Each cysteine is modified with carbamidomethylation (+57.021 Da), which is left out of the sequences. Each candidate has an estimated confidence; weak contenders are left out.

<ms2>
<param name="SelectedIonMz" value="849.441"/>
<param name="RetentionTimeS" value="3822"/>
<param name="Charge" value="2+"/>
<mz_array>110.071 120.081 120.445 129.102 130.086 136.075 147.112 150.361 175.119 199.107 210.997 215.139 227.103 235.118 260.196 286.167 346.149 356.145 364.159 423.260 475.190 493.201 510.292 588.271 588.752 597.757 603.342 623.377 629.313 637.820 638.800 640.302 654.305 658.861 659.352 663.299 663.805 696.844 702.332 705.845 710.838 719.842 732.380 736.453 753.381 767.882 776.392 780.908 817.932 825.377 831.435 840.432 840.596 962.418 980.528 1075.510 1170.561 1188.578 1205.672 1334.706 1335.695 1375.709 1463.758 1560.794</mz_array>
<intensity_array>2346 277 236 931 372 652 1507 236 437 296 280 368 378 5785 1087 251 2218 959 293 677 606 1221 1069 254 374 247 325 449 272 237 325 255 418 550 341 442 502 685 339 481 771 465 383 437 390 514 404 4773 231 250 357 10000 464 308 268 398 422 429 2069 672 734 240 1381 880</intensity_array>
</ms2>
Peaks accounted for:
m/z 147.11: y1
m/z 260.20: y2
m/z 423.26: y3
m/z 510.29: y4
m/z 623.38: y5
m/z 736.45: y6
m/z 980.53: y8
m/z 1205.67: y10
m/z 603.34: y10^2+
m/z 1334.71: y11
m/z 1463.76: y12
m/z 732.38: y12^2+
m/z 1560.79: y13
m/z 780.91: y13^2+
m/z 235.12: b2
m/z 364.16: b3
m/z 493.20: b4
m/z 962.42: b8
m/z 1075.51: b9
m/z 1188.58: b10
m/z 719.84: b12^2+
m/z 776.39: b13^2+
m/z 129.10: y1-H2O
m/z 130.09: y1-NH3
m/z 658.86: y11-H2O^2+
m/z 659.35: y11-NH3^2+
m/z 346.15: b3-H2O
m/z 475.19: b4-H2O
m/z 1170.56: b10-H2O
m/z 629.31: b11-H2O^2+
m/z 710.84: b12-H2O^2+
m/z 767.88: b13-NH3^2+
m/z 840.43: precursor-H2O^2+
m/z 199.11: internal PE-CO
m/z 227.10: internal PE
m/z 356.15: internal PEE
m/z 110.07: immonium H
m/z 136.08: immonium Y
Peptide candidates:
1. HPEEPKEDIISYIK [firm, 99%]
PTMs: none; Molecular formula: C77H120N18O25; Bond coverage: 11 of 13; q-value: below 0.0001; Protein's organism: Marchantia polymorpha; Observed mass: 1696.867 Da

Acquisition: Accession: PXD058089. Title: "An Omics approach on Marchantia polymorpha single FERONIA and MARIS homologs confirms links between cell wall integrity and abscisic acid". The specimen is from Marchantia polymorpha. Proteins were cut into peptides with trypsin. Mass spectrometer Q Exactive Plus, fragmentation HCD.